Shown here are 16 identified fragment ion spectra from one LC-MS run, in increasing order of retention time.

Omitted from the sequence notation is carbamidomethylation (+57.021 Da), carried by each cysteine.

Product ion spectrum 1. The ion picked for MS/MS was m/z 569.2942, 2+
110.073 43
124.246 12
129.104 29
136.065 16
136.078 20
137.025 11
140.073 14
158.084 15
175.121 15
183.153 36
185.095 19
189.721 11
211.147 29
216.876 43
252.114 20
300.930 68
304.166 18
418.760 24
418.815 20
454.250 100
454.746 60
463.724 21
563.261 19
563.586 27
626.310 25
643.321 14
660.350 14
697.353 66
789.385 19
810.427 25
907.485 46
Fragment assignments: {"y1 +R": 175.121, "y6": 697.353, "y7 +L": 810.427, "y8 +P": 907.485, "y8^2": 454.250, "b6": 626.310, "imm H": 110.073}
Best hit: ETPLANEHAR
Confidence: 0.90
Monoisotopic mass: 1136.5574 Da
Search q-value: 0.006
Observed mass: 1136.574 Da

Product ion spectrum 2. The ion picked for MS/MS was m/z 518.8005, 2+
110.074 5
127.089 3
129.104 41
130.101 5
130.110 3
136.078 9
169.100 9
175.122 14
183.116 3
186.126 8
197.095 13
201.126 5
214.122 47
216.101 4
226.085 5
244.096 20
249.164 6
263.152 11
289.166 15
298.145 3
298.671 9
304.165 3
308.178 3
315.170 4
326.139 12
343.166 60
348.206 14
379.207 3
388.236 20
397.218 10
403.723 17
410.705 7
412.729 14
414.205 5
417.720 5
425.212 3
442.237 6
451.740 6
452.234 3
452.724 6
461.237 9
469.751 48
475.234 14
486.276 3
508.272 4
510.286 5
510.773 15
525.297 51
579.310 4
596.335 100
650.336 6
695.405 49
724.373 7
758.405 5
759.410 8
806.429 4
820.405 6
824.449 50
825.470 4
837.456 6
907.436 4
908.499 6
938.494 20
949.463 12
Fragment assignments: {"y1 +R": 175.122, "y2 +E": 304.165, "y6": 724.373, "y7 +I": 837.456, "y8 +A": 908.499, "b2-17": 183.116, "p-17^2": 510.286, "imm Y": 136.078}
Best hit: KAISYVAER
Confidence: 0.90
Monoisotopic mass: 1035.5713 Da
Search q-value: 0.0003
From protein: Phage major capsid protein (CNY62_02465, A0A291BVU1)
Observed mass: 1035.586 Da

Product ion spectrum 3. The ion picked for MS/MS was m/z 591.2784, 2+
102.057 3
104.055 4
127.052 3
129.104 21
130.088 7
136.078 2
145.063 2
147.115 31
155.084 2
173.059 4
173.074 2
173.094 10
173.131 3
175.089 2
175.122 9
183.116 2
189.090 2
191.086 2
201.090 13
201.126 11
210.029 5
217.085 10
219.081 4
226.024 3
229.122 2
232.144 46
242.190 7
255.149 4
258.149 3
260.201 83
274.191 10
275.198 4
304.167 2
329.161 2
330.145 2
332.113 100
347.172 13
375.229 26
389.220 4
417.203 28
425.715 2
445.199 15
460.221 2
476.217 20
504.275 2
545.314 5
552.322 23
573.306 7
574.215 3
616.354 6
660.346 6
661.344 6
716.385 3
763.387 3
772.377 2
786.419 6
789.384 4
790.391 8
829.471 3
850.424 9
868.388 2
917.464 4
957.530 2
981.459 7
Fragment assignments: {"y1 +R": 175.122, "y2 +E": 304.167, "y4 +QL": 545.314, "y5 +A": 616.354, "y6 +M[Oxidation]": 763.387, "y7 +S": 850.424, "y7^2": 425.715, "y8 +M": 981.459, "b2 +AE": 201.090, "y7-64": 786.419, "y7-17^2": 417.203, "y8-64": 917.464, "a2": 173.094, "imm E": 102.057, "imm M": 104.055}
Best hit: AEMSM[Oxidation]AQLER
Confidence: 0.90
Monoisotopic mass: 1180.5216 Da
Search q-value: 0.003
From protein: Transcription termination factor Rho (rho, A0A2X0QN42)
Observed mass: 1180.542 Da

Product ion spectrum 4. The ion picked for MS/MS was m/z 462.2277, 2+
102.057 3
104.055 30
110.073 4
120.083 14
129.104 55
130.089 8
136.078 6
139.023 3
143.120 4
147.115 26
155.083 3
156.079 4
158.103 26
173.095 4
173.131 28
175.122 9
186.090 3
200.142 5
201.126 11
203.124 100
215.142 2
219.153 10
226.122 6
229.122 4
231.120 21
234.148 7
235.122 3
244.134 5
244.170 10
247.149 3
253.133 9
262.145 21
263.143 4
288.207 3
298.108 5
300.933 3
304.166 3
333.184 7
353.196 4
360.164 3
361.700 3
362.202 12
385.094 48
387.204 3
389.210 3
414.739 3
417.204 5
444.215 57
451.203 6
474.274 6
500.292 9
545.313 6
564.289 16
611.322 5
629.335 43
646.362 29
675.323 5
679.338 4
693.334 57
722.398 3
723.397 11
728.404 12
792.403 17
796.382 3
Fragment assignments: {"y1 +R": 175.122, "y2 +E": 304.166, "y3 +M[Oxidation]": 451.203, "y4 +L": 564.289, "y5 +E": 693.334, "y6 +V": 792.403, "b2 +MV": 231.120, "b3 +E": 360.164, "y3-64": 387.204, "y4-64": 500.292, "y5-64": 629.335, "y5-18": 675.323, "y6-64": 728.404, "a2": 203.124, "imm E": 102.057, "imm M": 104.055}
Best hit: MVELM[Oxidation]ER
Confidence: 0.99
Monoisotopic mass: 922.4252 Da
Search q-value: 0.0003
From protein: Pyruvate dehydrogenase E1 component subunit alpha (pdhA, A0A1D2LH44)
Observed mass: 922.441 Da

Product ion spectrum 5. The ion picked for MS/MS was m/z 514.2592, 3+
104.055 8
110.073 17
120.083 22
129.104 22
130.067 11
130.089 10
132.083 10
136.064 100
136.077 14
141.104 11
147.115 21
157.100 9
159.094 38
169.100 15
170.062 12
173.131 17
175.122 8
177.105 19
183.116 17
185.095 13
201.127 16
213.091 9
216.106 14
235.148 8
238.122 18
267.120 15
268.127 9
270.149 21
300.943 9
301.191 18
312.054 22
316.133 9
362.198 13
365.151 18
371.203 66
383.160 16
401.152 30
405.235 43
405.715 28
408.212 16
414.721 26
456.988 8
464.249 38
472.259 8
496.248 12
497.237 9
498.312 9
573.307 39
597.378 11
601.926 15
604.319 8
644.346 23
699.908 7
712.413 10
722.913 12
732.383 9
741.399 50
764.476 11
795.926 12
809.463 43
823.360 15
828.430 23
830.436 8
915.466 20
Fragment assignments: {"y1 +K": 147.115, "y4 +HTL": 498.312, "y5 +V": 597.378, "y6 +D": 712.413, "y7 +P": 809.463, "y7^2": 405.235, "y11^3": 371.203, "b2 +WE": 316.133, "y1-18": 129.104, "y1-17": 130.089, "y12-18^2": 604.319, "imm H": 110.073, "imm W": 159.094}
Best hit: WENGSSAPDVHTLK
Confidence: 0.90
Monoisotopic mass: 1539.7318 Da
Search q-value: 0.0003
Observed mass: 1539.756 Da

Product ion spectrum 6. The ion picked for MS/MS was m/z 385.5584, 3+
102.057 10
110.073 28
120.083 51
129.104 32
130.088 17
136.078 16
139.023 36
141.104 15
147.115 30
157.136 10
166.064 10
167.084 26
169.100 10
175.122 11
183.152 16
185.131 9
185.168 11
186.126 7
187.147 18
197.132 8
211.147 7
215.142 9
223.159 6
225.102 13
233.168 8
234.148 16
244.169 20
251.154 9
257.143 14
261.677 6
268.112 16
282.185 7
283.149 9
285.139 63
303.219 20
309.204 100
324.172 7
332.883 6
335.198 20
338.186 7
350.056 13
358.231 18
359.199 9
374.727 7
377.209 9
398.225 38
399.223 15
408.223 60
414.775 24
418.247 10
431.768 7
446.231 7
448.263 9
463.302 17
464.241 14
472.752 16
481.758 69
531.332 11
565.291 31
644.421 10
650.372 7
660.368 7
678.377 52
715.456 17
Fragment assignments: {"y1 +K": 147.115, "y3 +TE": 377.209, "b3 +VSH": 324.172, "y1-17": 130.088, "y3-18": 359.199, "b2-18": 169.100, "imm H": 110.073}
Best hit: VSHLIEVTEK
Confidence: 0.90
Monoisotopic mass: 1153.6343 Da
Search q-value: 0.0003
From protein: Large ribosomal subunit protein uL30 (rpmD, A0A1D2L5G8)
Observed mass: 1153.653 Da

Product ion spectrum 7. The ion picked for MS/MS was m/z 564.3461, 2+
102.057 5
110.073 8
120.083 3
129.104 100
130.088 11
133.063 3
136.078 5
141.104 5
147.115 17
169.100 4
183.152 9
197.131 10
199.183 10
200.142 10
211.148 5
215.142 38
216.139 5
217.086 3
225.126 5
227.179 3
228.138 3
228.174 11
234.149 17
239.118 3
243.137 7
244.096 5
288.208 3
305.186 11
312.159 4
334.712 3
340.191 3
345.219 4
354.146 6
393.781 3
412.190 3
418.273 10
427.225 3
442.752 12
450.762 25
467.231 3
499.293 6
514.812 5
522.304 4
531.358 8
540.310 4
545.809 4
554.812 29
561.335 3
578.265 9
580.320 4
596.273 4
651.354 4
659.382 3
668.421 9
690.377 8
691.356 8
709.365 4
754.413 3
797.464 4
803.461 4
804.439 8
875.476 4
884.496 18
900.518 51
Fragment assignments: {"y1 +K": 147.115, "y5": 561.335, "y6 +E": 690.377, "y7 +I": 803.461, "y8 +P": 900.518, "y8^2": 450.762, "y9^2 +K": 514.812, "b2 +VK": 228.174, "y1-18": 129.104, "y1-17": 130.088, "b2-17": 211.148, "internal PIE": 340.191, "internal PIES": 427.225, "internal PIESI": 540.310, "imm E": 102.057}
Best hit: VKPIESIVDK
Confidence: 0.99
Monoisotopic mass: 1126.6598 Da
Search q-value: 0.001
From protein: GTP diphosphokinase (relP, A0A1D2LK92)
Observed mass: 1126.678 Da

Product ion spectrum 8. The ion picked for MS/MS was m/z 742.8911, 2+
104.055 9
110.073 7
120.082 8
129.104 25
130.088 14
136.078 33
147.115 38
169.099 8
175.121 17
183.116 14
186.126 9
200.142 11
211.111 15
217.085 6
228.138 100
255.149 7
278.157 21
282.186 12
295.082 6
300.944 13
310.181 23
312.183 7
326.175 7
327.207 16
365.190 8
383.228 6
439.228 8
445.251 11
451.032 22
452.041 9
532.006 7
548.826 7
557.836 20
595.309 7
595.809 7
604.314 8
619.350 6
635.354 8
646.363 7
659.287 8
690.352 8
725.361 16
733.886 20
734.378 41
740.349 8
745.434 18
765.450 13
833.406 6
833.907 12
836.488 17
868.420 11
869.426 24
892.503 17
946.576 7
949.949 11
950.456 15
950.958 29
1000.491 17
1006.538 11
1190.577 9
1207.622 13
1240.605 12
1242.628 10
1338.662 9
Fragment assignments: {"y1 +K": 147.115, "y2 +M": 278.157, "y3 +S": 365.190, "y6 +FNN": 740.349, "b6": 646.363, "b7 +V": 745.434, "b8 +F": 892.503, "b9 +N": 1006.538, "b11 +NS": 1207.622, "b11^2": 604.314, "b12 +M": 1338.662, "y1-18": 129.104, "y1-17": 130.088, "b11-18^2": 595.309, "b11-17^2": 595.809, "p-18^2": 733.886, "p-17^2": 734.378, "imm M": 104.055, "imm F": 120.082}
Best hit: RLSTTSVFNNSMK
Confidence: 0.99
Monoisotopic mass: 1483.7453 Da
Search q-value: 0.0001
Observed mass: 1483.768 Da

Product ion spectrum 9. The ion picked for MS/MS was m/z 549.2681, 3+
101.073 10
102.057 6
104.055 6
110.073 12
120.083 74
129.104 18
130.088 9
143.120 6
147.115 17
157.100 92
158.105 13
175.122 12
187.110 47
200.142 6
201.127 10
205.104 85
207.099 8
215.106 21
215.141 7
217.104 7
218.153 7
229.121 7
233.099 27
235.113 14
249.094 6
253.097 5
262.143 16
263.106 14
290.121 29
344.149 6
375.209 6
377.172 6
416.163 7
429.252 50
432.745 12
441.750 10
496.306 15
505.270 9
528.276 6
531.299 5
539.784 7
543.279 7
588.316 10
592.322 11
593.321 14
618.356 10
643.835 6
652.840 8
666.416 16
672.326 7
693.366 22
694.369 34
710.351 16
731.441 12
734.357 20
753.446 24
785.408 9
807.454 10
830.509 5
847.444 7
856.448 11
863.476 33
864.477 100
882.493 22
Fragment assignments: {"y1 +K": 147.115, "y4 +HMQ": 543.279, "y5 +E": 672.326, "y6 +L": 785.408, "y7 +A": 856.448, "y9^2 +AQ": 528.276, "b2 +M[Oxidation]T": 249.094, "y1-18": 129.104, "y1-17": 130.088, "imm Q": 101.073, "imm E": 102.057, "imm M": 104.055, "imm H": 110.073}
Best hit: M[Oxidation]TDLNAQALEHMQK
Confidence: 0.90
Monoisotopic mass: 1644.7600 Da
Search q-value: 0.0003
From protein: Putative tetratricopeptide repeat family protein (YrrB) (BTBSAS_110055, A0A2X0QDH7)
Observed mass: 1644.782 Da
Likely also present: TMGLTYPGGAK (2+, m/z 548.29): y2 218.153, b2 233.099, b3 290.121, y5 429.252, y6 592.322, y7 693.366, y9 863.476

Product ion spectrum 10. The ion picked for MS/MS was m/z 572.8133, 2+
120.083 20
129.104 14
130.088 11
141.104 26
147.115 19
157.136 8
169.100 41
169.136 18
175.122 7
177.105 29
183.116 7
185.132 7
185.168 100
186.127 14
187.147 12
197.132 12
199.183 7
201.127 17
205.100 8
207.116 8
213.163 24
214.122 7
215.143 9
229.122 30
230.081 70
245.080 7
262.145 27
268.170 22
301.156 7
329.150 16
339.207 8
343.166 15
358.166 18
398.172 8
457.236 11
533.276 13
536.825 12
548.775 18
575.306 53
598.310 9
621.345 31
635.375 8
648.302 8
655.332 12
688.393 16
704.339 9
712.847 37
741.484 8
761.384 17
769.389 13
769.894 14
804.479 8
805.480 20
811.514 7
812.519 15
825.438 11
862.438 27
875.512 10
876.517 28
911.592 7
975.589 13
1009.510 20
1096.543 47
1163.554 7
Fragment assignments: {"y1 +R": 175.122, "y5": 575.306, "y6 +I": 688.393, "b2 +LD": 229.122, "b3 +E": 358.166, "b4 +V": 457.236, "a2": 201.127}
Best hit: LDEVIPMATR
Confidence: 0.90
Monoisotopic mass: 1143.5958 Da
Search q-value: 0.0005
Observed mass: 1143.612 Da

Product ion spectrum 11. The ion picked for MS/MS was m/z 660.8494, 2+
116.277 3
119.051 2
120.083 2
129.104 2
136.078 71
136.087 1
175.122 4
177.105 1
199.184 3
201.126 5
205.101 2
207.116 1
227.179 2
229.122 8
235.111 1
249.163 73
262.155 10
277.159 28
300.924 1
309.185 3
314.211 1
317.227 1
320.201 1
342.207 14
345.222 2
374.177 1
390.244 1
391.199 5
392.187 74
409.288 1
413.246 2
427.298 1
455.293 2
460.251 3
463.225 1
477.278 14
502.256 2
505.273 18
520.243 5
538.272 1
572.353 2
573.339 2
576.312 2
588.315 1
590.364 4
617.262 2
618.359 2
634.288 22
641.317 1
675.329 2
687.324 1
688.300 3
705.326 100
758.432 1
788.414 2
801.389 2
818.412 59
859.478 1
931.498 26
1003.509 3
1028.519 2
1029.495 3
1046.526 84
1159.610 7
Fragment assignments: {"y1 +R": 175.122, "y4 +DTF": 538.272, "y5 +H": 675.329, "y6 +L": 788.414, "y8 +SQ": 1003.509, "y8^2": 502.256, "b2 +GF": 205.101, "a2": 177.105, "imm F": 120.083}
Best hit: GFISQLHDTFR
Confidence: 0.90
Monoisotopic mass: 1319.6622 Da
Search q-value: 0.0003
From protein: ATP-dependent helicase/deoxyribonuclease subunit B (addB, A0A2X0QQK9)
Observed mass: 1319.684 Da
Likely also present: YLDLIANEESR (2+, m/z 661.84): y2 262.155, b2 277.159, y3 391.199, b3 392.187, b4 505.273, y4 520.243, b5 618.359, y5 634.288, y6 705.326, y7 818.412, y8 931.498, y9 1046.526, y10 1159.610

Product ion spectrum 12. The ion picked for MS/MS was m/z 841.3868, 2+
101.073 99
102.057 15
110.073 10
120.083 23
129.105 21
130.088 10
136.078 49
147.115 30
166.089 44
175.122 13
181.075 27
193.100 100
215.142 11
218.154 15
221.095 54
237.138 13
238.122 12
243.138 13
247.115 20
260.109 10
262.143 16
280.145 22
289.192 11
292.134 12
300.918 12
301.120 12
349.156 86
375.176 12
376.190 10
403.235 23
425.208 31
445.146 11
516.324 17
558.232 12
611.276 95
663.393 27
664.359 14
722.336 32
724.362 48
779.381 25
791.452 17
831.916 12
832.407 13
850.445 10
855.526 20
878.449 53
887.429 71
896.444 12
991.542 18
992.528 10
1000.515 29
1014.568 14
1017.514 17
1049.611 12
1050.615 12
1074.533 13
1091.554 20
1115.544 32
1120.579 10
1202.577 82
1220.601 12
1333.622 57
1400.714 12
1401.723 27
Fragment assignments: {"y1 +K": 147.115, "y2 +D": 262.143, "y3 +Y": 425.208, "y5 +GE": 611.276, "y6 +I": 724.362, "y7 +Y": 887.429, "y8 +I": 1000.515, "y9 +D": 1115.544, "y10 +S": 1202.577, "y11 +M": 1333.622, "b2 +GY": 221.095, "b3 +Q": 349.156, "y1-18": 129.105, "y1-17": 130.088, "y12-18^2": 722.336, "a2": 193.100, "internal QM": 260.109, "internal YQ": 292.134, "imm Q": 101.073, "imm E": 102.057, "imm Y": 136.078}
Best hit: GYQMSDIYIGEYDK
Confidence: 0.99
Monoisotopic mass: 1680.7341 Da
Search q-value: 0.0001
From protein: DUF421 domain-containing protein (BTBSAS_50091, A0A1D2KET9)
Observed mass: 1680.759 Da

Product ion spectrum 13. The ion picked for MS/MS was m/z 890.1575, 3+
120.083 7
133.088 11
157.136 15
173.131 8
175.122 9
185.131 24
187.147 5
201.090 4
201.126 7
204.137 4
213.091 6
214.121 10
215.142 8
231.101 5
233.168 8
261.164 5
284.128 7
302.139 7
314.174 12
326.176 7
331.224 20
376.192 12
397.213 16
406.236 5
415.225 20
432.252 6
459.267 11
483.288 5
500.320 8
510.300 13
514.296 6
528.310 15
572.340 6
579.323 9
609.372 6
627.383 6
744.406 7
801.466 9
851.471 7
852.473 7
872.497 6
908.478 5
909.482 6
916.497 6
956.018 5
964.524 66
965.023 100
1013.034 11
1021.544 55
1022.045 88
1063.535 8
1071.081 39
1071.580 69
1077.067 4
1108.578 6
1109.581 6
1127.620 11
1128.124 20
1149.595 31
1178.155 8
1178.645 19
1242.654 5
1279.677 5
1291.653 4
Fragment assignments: {"y1 +R": 175.122, "y2 +R": 331.224, "y6": 801.466, "y7 +D": 916.497, "y15^2": 851.471, "y17^2 +PE": 964.524, "y18^2 +N": 1021.544, "y19^2 +V": 1071.081, "y20^2 +L": 1127.620, "y21^2 +T": 1178.155, "b2 +LA": 185.131, "b3 +E": 314.174, "b4 +T": 415.225, "b5 +L": 528.310, "b6 +V": 627.383, "y18-17^2": 1013.034, "b4-18": 397.213, "b5-18": 510.300, "b6-18": 609.372, "b11-17": 1108.578, "a2": 157.136, "internal AET-18": 284.128, "internal AET": 302.139, "y17^2 isotope": 965.023, "y18^2 isotope": 1022.045, "y19^2 isotope": 1071.580, "b11-17 isotope": 1109.581, "y20^2 isotope": 1128.124}
Best hit: LAETLVNPETGEIVASKDEILDRR
Confidence: 0.90
Monoisotopic mass: 2667.4079 Da
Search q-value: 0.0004
From protein: DNA-directed RNA polymerase subunit beta (rpoB, A0A1D2JV75)
Observed mass: 2667.451 Da

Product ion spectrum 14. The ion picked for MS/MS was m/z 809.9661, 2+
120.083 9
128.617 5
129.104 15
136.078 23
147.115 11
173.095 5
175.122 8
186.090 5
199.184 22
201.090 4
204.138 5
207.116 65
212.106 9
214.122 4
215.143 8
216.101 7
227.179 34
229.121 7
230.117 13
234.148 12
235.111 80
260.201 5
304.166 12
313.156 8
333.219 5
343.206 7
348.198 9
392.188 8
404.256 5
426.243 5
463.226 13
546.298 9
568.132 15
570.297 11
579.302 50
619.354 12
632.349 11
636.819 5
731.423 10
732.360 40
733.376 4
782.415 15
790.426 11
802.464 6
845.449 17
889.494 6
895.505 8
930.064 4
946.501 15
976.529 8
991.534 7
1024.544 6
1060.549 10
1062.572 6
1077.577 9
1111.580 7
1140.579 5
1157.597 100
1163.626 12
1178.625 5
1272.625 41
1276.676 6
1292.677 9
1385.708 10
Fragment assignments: {"y1 +K": 147.115, "y2 +I": 260.201, "y5 +DMI": 619.354, "y7 +GN": 790.426, "y8 +V": 889.494, "y9 +S": 976.529, "y10 +T": 1077.577, "y11 +T": 1178.625, "y12 +N": 1292.677, "b2 +IL": 227.179, "y1-18": 129.104, "y10-17": 1060.549, "a2": 199.184}
Best hit: ILVNTTSVGNDMIIK isolated at M+1
Confidence: 0.90
Monoisotopic mass: 1616.8807 Da
Observed mass: 1617.918 Da (M+1 peak)
Likely also present: AYIDPNTLGELEER (2+, m/z 810.41): y1 175.122, b2 235.111, y2 304.166, b3 348.198, b4 463.226, y4 546.298, y6 732.360, y7 845.449, y8 946.501, y10 1157.597, y11 1272.625, y12 1385.708

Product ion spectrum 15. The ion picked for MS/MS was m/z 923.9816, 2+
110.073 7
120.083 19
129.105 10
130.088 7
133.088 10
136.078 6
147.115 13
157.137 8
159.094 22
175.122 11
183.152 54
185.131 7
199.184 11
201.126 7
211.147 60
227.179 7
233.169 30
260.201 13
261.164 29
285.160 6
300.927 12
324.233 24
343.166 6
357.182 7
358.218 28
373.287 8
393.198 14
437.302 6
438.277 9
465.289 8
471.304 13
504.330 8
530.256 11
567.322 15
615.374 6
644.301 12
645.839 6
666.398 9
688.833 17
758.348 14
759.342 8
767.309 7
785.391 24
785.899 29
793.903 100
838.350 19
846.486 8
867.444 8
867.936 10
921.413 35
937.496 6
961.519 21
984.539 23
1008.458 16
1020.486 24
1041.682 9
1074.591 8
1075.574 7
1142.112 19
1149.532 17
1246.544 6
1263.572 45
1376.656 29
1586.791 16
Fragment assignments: {"y1 +R": 175.122, "y3 +SM": 393.198, "y4 +H": 530.256, "y5 +N": 644.301, "y6 +N": 758.348, "y7 +Y": 921.413, "y8 +V": 1020.486, "y9 +E": 1149.532, "y10 +N": 1263.572, "y11 +I": 1376.656, "y11^2": 688.833, "y13 +PI": 1586.791, "y13^2": 793.903, "y14^2 +F": 867.444, "b2 +LF": 261.164, "b3 +P": 358.218, "b4 +I": 471.304, "y10-17": 1246.544, "y13-17^2": 785.391, "a2": 233.169, "internal PI-28": 183.152, "internal II-28": 199.184, "internal PI": 211.147, "internal II": 227.179, "internal PII": 324.233, "internal NEV": 343.166, "internal INE": 357.182, "internal PIIN": 438.277, "internal PIINE": 567.322, "imm H": 110.073, "imm F": 120.083, "imm Y": 136.078, "y13-17^2 isotope": 785.899}
Best hit: LFPIINEVYNNHSMR
Confidence: 0.99
Monoisotopic mass: 1845.9196 Da
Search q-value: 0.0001
From protein: GTPase Der (der, A0A1D2JX04)
Observed mass: 1845.949 Da

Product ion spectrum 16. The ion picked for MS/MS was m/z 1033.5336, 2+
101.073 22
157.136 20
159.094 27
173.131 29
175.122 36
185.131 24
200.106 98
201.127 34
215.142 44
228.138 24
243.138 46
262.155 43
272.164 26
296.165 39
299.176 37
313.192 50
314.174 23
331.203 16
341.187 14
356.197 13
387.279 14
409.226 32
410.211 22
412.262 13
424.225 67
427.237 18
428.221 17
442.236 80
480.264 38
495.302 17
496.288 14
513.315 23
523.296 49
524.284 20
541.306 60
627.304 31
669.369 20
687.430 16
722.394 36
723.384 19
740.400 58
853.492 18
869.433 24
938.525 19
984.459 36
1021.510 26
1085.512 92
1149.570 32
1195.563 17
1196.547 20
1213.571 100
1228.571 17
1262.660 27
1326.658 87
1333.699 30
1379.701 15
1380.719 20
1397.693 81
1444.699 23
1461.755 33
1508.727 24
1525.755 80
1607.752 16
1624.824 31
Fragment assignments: {"y1 +R": 175.122, "y2 +S": 262.155, "y3 +F": 409.226, "y4 +A": 480.264, "y5 +M[Oxidation]": 627.304, "y7 +EL": 869.433, "y8 +D": 984.459, "y9 +T": 1085.512, "y10 +Q": 1213.571, "y12 +AL": 1397.693, "y13 +Q": 1525.755, "y14 +V": 1624.824, "b2 +EI": 243.138, "b3 +A": 314.174, "b4 +Q": 442.236, "b5 +V": 541.306, "b6 +Q": 669.369, "b7 +A": 740.400, "b8 +L": 853.492, "y9-64": 1021.510, "y10-64": 1149.570, "y10-18": 1195.563, "y10-17": 1196.547, "y11-64": 1262.660, "y12-64": 1333.699, "y13-64": 1461.755, "y13-17": 1508.727, "b3-18": 296.165, "b4-18": 424.225, "b5-18": 523.296, "b5-17": 524.284, "b7-18": 722.394, "b7-17": 723.384, "a2": 215.142, "internal IA-28": 157.136, "internal IA": 185.131, "internal AQ": 200.106, "internal QV": 228.138, "internal AQV": 299.176, "internal IAQ": 313.192, "internal QVQ": 356.197, "internal IAQV": 412.262, "internal AQVQ": 427.237, "imm Q": 101.073}
Best hit: EIAQVQALQTDELM[Oxidation]AFSR
Confidence: 0.99
Monoisotopic mass: 2065.0150 Da
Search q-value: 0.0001
From protein: Pyridoxal 5'-phosphate synthase subunit PdxS (pdxS, A0A1D2KR74)
Observed mass: 2065.053 Da

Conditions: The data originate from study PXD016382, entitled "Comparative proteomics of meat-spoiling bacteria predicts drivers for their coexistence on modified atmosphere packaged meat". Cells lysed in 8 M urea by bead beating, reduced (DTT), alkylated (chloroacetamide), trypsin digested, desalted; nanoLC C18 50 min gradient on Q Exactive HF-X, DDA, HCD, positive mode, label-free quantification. Conditions of this sample: material: bacterial cells; medium: meat simulation medium; time: exponential growth phase. Proteolysis was carried out with trypsin. Instrument used: Q Exactive HF-X. Fragmentation used: HCD.